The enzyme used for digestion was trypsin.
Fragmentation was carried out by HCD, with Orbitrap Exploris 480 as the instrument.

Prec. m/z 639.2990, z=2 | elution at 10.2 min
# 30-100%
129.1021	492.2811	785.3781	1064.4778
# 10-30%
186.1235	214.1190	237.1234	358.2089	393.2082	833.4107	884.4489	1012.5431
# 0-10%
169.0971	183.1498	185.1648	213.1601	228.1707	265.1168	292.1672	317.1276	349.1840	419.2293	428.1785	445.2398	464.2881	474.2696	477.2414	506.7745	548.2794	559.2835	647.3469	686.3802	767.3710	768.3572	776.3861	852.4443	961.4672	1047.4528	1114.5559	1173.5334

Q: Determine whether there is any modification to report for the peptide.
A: No modification to report.

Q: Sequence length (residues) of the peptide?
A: 12 residues long.

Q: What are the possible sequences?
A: NVCQGEVAQSSR 99%

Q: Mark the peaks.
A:
mz,ion
186.12,a2
214.12,b2
317.13,b3
349.18,y3
477.24,y4
548.28,y5
647.35,y6
776.39,y7
833.41,y8
961.47,y9
1047.45,y10-NH3
1064.48,y10
Probably co-isolated: TYKVPENSPGGK, 2+, precursor 638.83. Ions: b2 265.12, y4 358.21, y5 445.24, b4 492.28, y6 559.28, y8 785.38, y9 884.45, y10 1012.54